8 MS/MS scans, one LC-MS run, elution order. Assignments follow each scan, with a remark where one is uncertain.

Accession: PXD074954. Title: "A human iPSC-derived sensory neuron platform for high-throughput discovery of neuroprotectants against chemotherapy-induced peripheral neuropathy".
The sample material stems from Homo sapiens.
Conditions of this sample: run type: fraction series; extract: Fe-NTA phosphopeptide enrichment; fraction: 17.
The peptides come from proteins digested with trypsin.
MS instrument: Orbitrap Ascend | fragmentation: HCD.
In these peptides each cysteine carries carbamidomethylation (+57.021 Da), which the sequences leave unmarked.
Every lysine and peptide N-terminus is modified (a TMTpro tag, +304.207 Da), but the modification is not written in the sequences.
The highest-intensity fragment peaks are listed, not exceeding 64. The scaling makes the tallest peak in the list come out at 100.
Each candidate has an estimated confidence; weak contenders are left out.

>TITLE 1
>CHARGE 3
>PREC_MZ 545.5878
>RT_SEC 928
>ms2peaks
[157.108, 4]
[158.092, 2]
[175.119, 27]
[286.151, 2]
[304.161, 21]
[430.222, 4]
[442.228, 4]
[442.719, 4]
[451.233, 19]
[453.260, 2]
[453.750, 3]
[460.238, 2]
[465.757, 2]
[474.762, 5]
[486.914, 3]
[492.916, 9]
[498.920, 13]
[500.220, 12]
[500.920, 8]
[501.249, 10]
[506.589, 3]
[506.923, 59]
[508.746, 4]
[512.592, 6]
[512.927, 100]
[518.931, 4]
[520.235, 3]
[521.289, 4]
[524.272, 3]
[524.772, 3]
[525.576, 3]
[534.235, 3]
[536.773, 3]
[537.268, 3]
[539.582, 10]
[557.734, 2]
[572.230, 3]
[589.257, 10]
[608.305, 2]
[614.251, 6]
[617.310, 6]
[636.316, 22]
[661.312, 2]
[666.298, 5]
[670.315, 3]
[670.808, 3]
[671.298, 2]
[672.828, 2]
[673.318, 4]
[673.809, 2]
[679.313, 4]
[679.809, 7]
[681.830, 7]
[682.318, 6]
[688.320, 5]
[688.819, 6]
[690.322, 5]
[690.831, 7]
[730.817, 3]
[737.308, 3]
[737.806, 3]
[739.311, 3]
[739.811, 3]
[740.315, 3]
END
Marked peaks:
157.11  y1-H2O
158.09  y1-NH3
175.12  y1
286.15  y2-H2O
304.16  y2
451.23  y7-H3PO4(2+)
465.76  b5-H2O(2+)
474.76  b5(2+)
500.22  y7(2+)
508.75  y8-H3PO4(2+)
512.93  precursor-H3PO4(3+)
520.24  y4
521.29  b2
539.58  precursor-H2O(3+)
557.73  y8(2+)
589.26  y5-H3PO4
617.31  b8-H3PO4(2+)
636.32  b3
666.30  b8(2+)
681.83  b9-H3PO4(2+)
730.82  b9(2+)
Candidates, best first:
#1 SEDRRS[Phospho]SEER | 95%
Modifications: phosphorylation on S6
Calculated mass: 1633.7382 Da
Error: +2.1 ppm
From protein: Putative RNA-binding protein Luc7-like 2 (LUC7L2, Q9Y383)
Measured neutral mass: 1633.742 Da

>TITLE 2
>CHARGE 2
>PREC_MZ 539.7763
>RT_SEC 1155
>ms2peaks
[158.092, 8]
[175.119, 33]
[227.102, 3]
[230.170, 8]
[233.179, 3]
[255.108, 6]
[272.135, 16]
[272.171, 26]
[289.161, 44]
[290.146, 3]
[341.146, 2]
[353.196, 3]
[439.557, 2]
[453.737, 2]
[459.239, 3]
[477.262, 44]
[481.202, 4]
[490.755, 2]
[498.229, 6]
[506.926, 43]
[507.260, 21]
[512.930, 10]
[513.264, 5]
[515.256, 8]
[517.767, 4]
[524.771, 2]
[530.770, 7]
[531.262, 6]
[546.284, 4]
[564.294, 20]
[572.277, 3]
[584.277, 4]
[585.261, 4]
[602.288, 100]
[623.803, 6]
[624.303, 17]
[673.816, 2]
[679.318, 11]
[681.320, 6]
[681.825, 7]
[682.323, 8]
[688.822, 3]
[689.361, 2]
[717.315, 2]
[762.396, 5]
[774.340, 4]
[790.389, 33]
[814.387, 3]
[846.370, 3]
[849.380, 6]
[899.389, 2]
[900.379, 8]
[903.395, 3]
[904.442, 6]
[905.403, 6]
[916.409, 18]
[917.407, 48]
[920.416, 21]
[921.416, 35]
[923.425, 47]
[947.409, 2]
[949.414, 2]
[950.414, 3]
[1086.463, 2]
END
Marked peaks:
158.09  y1-NH3
175.12  y1
227.10  int. PE
272.14  y2-NH3
289.16  y2
341.15  int. PEN
477.26  b2
498.23  y4-NH3
515.26  y4
530.77  precursor-H2O(2+)
531.26  precursor-NH3(2+)
546.28  b3-H2O
564.29  b3
584.28  y5-H2O
585.26  y5-NH3
602.29  y5
717.32  y6
762.40  a5
790.39  b5
Candidates, best first:
#1 GDSPENR | 99%
Modifications: only the fixed ones
Calculated mass: 1077.5375 Da
Error: +0.5 ppm
From protein: Protein transport protein Sec16A (SEC16A, O15027)
Measured neutral mass: 1077.538 Da

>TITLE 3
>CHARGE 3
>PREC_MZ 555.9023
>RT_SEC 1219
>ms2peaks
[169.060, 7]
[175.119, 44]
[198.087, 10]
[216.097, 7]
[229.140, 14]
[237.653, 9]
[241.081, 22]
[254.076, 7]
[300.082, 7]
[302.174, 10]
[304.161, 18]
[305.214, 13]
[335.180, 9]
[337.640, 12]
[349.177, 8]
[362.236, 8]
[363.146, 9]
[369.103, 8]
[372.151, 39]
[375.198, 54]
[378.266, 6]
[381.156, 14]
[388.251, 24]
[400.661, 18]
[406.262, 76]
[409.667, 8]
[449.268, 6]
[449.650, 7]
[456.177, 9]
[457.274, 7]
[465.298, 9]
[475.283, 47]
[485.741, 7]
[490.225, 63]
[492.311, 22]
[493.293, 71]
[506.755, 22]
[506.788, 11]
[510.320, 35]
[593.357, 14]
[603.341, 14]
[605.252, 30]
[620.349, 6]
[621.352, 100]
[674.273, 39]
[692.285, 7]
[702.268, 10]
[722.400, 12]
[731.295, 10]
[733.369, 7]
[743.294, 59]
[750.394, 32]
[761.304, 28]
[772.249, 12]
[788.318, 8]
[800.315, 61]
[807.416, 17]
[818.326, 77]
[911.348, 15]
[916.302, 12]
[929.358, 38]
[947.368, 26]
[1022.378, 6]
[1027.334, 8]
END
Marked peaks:
175.12  y1
198.09  int. SQ-H2O
216.10  int. SQ
304.16  y2
305.21  cleaved tag
337.64  y6-H3PO4(2+)
375.20  y3
378.27  a1
381.16  y7-H3PO4(2+)
406.26  b1
409.67  y8-H3PO4(2+)
449.65  y8-H2O(2+)
465.30  a2
475.28  b2-H2O
490.23  y4
493.29  b2
593.36  a3
603.34  b3-H2O
605.25  y5
621.35  b3
674.27  y6-H3PO4
722.40  a4
733.37  b4-NH3
750.39  b4
761.30  y7-H3PO4
772.25  y6
807.42  b5
818.33  y8-H3PO4
916.30  y8
947.37  y9-H3PO4
1027.33  y9-H2O
Candidates, best first:
#1 TSQEGSS[Phospho]DDAER | 90%
#2 TSQEGS[Phospho]SDDAER | 10%
Modifications: phosphorylation on S7
Calculated mass: 1664.6851 Da
Error: -0.0 ppm
From protein: Transcriptional regulator ATRX (ATRX, P46100)
Measured neutral mass: 1664.685 Da

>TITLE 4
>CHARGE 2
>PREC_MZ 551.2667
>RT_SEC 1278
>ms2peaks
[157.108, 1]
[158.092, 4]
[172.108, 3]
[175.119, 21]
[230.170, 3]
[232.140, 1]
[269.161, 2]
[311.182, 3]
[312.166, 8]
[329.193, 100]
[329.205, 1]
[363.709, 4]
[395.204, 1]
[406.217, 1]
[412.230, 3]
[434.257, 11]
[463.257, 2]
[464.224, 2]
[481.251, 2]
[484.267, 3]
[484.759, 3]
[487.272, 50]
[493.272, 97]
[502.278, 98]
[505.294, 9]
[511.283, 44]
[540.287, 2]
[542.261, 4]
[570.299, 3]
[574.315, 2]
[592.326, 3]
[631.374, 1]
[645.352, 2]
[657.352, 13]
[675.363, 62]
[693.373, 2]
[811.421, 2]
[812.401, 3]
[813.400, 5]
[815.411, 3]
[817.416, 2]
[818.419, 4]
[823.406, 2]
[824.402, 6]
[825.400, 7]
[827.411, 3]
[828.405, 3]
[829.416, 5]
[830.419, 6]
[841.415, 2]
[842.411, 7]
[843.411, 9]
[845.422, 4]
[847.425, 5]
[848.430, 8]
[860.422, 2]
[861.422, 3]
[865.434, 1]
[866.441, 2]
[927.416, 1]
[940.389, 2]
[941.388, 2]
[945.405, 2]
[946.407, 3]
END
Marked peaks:
157.11  y1-H2O
158.09  y1-NH3
175.12  y1
232.14  y2
311.18  y3-H2O
312.17  y3-NH3
329.19  y3
412.23  y4-H3PO4
434.26  b1
502.28  precursor-H3PO4(2+)
505.29  b2
542.26  precursor-H2O(2+)
570.30  y6-H3PO4
574.32  b3-H2O
592.33  b3
675.36  b4-H3PO4
927.42  b6
Candidates, best first:
#1 EAST[Phospho]PGR | 99%
Modifications: phosphorylation on T4
Calculated mass: 1100.5188 Da
Error: +0.0 ppm
From protein: Protein Daple (CCDC88C, Q9P219)
Measured neutral mass: 1100.519 Da

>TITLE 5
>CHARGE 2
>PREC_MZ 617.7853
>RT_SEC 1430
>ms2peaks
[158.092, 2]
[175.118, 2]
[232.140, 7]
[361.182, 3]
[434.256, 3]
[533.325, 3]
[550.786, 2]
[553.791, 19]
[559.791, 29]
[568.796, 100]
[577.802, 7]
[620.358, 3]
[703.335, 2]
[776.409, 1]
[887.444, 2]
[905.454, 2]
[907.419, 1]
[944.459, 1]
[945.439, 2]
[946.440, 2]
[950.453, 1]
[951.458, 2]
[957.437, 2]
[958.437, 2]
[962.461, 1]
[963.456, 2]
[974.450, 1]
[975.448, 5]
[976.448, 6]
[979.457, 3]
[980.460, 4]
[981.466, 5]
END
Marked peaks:
158.09  y1-NH3
175.12  y1
232.14  y2
361.18  y3
434.26  b1
533.33  b2
568.80  precursor-H3PO4(2+)
620.36  b3
703.34  y7-H3PO4
776.41  b5-H3PO4
905.45  b6-H3PO4
Candidates, best first:
#1 EVSS[Phospho]SEGR | 50%
#2 EVSSS[Phospho]EGR | 45%
From protein: Ras-related protein Rap-2a (RAP2A, P10114)
Measured neutral mass: 1233.556 Da

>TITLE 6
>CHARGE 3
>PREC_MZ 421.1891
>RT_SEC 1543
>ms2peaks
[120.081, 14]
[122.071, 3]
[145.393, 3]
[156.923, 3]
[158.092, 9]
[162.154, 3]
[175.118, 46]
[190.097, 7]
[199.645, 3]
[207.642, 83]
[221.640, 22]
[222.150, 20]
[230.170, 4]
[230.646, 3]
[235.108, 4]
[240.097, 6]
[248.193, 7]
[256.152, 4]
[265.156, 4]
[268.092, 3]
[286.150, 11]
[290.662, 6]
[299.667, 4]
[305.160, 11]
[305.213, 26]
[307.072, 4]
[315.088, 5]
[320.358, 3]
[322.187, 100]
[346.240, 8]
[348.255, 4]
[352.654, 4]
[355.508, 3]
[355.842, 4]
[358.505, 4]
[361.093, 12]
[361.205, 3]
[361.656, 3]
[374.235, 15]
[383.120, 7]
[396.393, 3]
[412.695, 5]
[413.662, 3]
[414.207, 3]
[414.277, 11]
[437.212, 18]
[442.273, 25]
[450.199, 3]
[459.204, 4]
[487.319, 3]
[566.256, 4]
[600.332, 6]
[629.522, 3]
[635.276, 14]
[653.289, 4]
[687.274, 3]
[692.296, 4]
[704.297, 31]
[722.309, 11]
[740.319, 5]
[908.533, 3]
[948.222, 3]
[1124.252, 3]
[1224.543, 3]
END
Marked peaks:
120.08  immonium F
158.09  y1-NH3
175.12  y1
221.64  b1(2+)
256.15  b2-H2O(2+)
265.16  b2(2+)
299.67  b3-H3PO4(2+)
305.16  y2-NH3
305.21  cleaved tag
322.19  y2
361.66  y6-H3PO4(2+)
414.28  a1
437.21  y3
442.27  b1
566.26  y4
635.28  y5-H3PO4
722.31  y6-H3PO4
Candidates, best first:
#1 HSS[Phospho]EDFR | 50%
#2 HS[Phospho]SEDFR | 45%
From protein: RNA-binding protein 12B (RBM12B, Q8IXT5)
Measured neutral mass: 1260.545 Da

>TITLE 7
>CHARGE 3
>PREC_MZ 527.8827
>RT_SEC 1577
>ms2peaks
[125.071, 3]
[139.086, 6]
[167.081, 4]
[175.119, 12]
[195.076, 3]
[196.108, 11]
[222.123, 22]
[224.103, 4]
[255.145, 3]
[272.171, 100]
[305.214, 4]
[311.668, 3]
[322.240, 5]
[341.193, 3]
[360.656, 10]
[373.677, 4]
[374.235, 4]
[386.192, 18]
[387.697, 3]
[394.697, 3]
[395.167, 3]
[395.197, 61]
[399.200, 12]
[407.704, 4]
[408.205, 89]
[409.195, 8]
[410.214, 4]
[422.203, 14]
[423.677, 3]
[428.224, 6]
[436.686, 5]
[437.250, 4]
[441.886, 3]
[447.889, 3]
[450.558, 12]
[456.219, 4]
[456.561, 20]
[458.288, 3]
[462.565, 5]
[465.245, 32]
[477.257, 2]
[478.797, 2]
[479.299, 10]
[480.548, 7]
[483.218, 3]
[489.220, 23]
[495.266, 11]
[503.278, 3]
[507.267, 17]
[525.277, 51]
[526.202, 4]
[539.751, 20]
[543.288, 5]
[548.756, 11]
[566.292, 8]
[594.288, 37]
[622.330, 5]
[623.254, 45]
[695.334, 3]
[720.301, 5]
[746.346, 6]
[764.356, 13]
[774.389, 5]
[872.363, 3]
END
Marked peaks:
175.12  y1
255.15  y2-NH3
272.17  y2
305.21  cleaved tag
311.67  y6-H3PO4(2+)
341.19  y3-H3PO4
360.66  y6(2+)
395.17  y7-H3PO4(2+)
428.22  y4-H3PO4
437.25  a1
465.25  b1
525.28  y5-H3PO4
526.20  y4
566.29  a2
594.29  b2
622.33  y6-H3PO4
623.25  y5
695.33  b3
720.30  y6
764.36  b4-H3PO4
Candidates, best first:
#1 CETS[Phospho]PPSS[Phospho]PR | 95%
Modifications: phosphorylation on S4 and phosphorylation on S8
Calculated mass: 1580.6268 Da
Error: -0.3 ppm
Measured neutral mass: 1580.626 Da

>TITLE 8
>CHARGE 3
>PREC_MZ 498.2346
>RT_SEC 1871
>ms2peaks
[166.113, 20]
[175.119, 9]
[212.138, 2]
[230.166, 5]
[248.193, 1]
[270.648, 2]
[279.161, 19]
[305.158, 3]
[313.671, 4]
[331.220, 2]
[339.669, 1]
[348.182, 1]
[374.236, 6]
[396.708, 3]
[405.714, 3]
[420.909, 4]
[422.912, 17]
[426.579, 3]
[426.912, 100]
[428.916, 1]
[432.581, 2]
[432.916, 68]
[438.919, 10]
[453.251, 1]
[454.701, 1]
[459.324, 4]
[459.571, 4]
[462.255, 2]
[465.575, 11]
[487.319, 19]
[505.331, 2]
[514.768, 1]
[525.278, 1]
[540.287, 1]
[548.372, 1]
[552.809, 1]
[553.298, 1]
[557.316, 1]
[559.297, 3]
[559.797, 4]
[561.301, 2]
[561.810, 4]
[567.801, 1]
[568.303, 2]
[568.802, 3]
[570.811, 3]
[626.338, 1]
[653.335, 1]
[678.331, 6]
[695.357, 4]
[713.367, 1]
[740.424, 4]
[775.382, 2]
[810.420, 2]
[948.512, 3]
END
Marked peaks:
166.11  y2(2+)
175.12  y1
270.65  y4-NH3(2+)
279.16  y4(2+)
313.67  y5-H3PO4(2+)
331.22  y2
405.71  y7-H3PO4(2+)
454.70  y7(2+)
462.26  y8-H3PO4(2+)
465.58  precursor-H3PO4(3+)
487.32  b2-H3PO4
540.29  y4-NH3
557.32  y4
626.34  y5-H3PO4
713.37  y6-H3PO4
810.42  y7-H3PO4
Candidates, best first:
#1 S[Phospho]LPSS[Phospho]PERR | 98%
Modifications: phosphorylation on S1 and phosphorylation on S5
Calculated mass: 1491.6809 Da
Error: +0.7 ppm
From protein: Protein phosphatase 1 regulatory subunit 3D (PPP1R3D, O95685)
Measured neutral mass: 1491.682 Da